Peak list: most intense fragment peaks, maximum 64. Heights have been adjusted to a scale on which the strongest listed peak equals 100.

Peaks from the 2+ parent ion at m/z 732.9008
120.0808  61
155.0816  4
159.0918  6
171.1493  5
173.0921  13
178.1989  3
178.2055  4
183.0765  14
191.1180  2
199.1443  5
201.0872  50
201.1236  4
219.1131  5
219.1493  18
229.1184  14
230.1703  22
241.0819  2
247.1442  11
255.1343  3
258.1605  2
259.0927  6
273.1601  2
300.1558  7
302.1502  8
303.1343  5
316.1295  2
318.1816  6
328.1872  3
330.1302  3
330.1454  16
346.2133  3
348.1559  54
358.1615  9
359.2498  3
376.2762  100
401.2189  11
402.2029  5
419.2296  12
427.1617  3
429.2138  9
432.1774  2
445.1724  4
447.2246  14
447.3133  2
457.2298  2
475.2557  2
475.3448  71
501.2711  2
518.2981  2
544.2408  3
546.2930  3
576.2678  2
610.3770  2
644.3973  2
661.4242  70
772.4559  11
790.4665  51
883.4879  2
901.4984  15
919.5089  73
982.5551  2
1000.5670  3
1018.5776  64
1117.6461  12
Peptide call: EAFVVEEWVK[+229.1629]
Certainty: 0.99
Formula: C67[13C]4H106N13[15N]O19 | Calculated mass: 1463.7863 Da | Precursor mass error: +0.5 ppm | Cleavages seen: 8 of 9 | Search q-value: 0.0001 | Protein: Coatomer subunit beta' (Copb2, O55029) | Organism: Mus musculus | Measured neutral mass: 1463.787 Da
Explained peaks: immonium F at 120.0808, immonium W at 159.0918, internal-VV-CO at 171.1493, a2+ at 173.0921, b2-H2O+ at 183.0765, internal-AF-CO at 191.1180, internal-VV at 199.1443, b2+ at 201.0872, internal-VE-CO at 201.1236, internal-AF at 219.1131, internal-FV-CO at 219.1493, internal-VE at 229.1184, tag ion at 230.1703, internal-EE-H2O at 241.0819, internal-FV at 247.1442, internal-EE at 259.0927, internal-EW at 316.1295, internal-AFV at 318.1816, internal-VVE at 328.1872, b3-H2O+ at 330.1454, internal-FVV at 346.2133, b3+ at 348.1559, internal-VEE at 358.1615, y1-NH3+ at 359.2498, y1+ at 376.2762, a4+ at 419.2296, internal-EEW-H2O at 427.1617, b4-H2O+ at 429.2138, internal-EEW at 445.1724, b4+ at 447.2246, internal-VVEE at 457.2298, internal-FVVE at 475.2557, y2+ at 475.3448, a5+ at 518.2981, internal-VEEW at 544.2408, b5+ at 546.2930, y3-NH3+ at 644.3973, y3+ at 661.4242, y4-H2O+ at 772.4559, y4+ at 790.4665, y5-H2O+ at 901.4984, y5+ at 919.5089, y6-H2O+ at 1000.5670, y6+ at 1018.5776, y7+ at 1117.6461

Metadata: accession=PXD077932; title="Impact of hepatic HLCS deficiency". Species sampled: Mus musculus. Sample conditions: run type: fraction series; material: liver; genotype: Hlcs floxed; time: 24 h fasted; tmt mix: eGFP-injected control and iCre-injected Hlcs liver knockout; fraction: 19. Digestion of the proteins employed trypsin. Fragment spectra were generated by HCD and measured on Orbitrap Fusion Lumos.